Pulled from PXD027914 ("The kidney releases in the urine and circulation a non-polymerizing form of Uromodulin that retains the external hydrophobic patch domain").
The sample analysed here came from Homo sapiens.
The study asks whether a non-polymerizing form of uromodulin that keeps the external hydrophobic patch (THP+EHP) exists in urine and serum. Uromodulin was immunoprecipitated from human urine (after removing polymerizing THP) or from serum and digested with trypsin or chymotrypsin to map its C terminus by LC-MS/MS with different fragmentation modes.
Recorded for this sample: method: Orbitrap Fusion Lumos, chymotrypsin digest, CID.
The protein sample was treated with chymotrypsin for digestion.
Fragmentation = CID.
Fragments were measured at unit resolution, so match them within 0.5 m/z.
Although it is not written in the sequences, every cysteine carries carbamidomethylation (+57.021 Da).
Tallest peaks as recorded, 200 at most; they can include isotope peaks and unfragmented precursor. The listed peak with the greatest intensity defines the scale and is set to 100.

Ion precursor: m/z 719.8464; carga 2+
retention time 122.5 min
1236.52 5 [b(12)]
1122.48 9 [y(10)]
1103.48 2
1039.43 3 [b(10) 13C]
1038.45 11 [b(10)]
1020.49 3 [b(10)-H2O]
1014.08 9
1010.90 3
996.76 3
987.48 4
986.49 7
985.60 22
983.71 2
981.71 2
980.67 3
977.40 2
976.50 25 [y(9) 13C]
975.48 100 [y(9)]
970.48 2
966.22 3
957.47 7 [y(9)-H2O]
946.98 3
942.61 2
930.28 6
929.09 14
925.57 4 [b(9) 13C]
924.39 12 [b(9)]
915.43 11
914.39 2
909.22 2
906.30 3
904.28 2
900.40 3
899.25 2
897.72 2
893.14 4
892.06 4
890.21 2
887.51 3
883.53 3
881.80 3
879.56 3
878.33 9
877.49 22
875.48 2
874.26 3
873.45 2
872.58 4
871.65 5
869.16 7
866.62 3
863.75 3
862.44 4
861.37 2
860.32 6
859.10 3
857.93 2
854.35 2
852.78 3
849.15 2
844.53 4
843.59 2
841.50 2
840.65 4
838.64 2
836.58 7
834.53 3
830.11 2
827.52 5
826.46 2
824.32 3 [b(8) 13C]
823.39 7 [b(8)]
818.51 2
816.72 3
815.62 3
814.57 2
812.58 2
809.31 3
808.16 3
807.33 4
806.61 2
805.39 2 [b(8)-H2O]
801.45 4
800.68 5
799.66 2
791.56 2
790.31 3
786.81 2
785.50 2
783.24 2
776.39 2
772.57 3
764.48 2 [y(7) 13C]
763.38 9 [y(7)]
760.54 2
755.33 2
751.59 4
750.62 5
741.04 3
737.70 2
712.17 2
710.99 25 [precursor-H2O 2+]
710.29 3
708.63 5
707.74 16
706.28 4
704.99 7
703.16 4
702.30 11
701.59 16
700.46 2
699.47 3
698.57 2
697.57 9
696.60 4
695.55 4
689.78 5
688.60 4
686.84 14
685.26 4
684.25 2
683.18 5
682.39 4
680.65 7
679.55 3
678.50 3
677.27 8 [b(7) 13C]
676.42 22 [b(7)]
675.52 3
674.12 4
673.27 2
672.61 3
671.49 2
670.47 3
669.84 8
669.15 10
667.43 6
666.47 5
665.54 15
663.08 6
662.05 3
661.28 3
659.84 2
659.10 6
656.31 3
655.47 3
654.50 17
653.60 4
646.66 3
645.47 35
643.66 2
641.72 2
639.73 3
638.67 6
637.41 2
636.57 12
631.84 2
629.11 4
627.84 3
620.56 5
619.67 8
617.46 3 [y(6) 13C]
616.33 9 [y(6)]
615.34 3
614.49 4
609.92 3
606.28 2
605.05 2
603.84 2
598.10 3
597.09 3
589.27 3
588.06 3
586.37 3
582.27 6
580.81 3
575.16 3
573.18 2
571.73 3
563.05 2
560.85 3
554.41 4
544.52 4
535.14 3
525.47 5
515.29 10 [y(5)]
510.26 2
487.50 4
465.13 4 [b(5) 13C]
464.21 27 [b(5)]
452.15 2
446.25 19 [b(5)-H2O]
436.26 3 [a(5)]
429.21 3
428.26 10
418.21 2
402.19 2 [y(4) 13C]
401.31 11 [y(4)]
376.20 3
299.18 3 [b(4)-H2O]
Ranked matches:
1. GSTAFPDFTNPTAL | 0.99
Modifications: none; Elemental formula: C65H95N15O22; Calculated monoisotopic mass: 1437.6776 Da; Precursor error: +0.4 ppm; Matched intensity: 31%; Bonds covered: 7 of 13; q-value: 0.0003; Protein's organism: Homo sapiens; Measured neutral mass: 1437.678 Da; Specificity: one end was not made by the enzyme